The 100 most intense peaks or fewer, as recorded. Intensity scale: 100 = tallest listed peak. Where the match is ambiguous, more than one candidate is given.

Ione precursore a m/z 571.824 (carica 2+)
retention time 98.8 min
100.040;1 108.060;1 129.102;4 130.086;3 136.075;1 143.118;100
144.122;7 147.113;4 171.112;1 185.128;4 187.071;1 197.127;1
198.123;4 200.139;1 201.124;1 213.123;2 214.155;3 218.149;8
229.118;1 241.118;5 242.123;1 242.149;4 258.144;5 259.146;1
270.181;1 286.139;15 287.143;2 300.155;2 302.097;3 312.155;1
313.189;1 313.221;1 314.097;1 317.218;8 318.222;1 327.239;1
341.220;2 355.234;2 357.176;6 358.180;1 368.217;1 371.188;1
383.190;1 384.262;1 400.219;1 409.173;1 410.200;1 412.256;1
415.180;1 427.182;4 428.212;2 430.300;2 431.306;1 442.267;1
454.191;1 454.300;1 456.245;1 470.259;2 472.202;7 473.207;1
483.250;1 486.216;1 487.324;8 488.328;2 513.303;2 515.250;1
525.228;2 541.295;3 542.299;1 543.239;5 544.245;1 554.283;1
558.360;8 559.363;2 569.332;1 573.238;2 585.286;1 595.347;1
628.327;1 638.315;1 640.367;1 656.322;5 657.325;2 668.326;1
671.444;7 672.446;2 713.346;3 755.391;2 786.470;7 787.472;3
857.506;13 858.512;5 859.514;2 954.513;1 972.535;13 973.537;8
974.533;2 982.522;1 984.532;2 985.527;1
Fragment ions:
- y1, 147.113
- y2, 218.149
- y3, 317.218
- y4, 430.300
- y5, 487.324
- y6, 558.360
- y7, 671.444
- y8, 786.470
- y9, 857.506
- y10, 972.535
- b1, 171.112
- b2, 286.139
- b3, 357.176
- b4, 472.202
- b5, 585.286
- b6, 656.322
- b7, 713.346
- y1-H2O, 129.102
- y1-NH3, 130.086
- y2-H2O, 200.139
- y2-NH3, 201.124
- b4-H2O, 454.191
- b6-H2O, 638.315
- a1, 143.118
- a2, 258.144
- a6, 628.327
- int. LA, 185.128
- int. DA, 187.071
- int. DL, 229.118
- int. LAG, 242.149
- int. GLV, 270.181
- int. ADL, 300.155
- int. DAD, 302.097
- int. AGLV, 341.220
- int. LAGL, 355.234
- int. DADL, 415.180
- a1 13C, 144.122
- a2 13C, 259.146
- b2 13C, 287.143
- y3 13C, 318.222
- b3 13C, 358.180
- y4 13C, 431.306
- b4 13C, 473.207
- y5 13C, 488.328
- y6 13C, 559.363
- b6 13C, 657.325
- y7 13C, 672.446
- y8 13C, 787.472
- y9 13C, 858.512
- y9 13C2, 859.514
- y10 13C, 973.537
- y10 13C2, 974.533
First choice: (cam)-IDADLAGLVAK
Posterior probability: 85%
Formula: C50H87N13O17 | Monoisotopic mass: 1141.6343 Da | Matched intensity: 83% | Protein: Uncharacterized protein (D9Q98_010584, A0A9D4TQP5) | Protein positions: 115-125 | Precursor neutral mass: 1141.633 Da | Order not shown by the fragments: none

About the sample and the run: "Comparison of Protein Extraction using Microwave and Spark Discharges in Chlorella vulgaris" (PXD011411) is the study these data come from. Sample source (organism): Chlorella vulgaris. Recorded for this sample: material: whole cells; treatment: spark discharge; extract: pellet; time: directly processed. Digestion enzyme: trypsin. Instrument and fragmentation method: Q Exactive, HCD.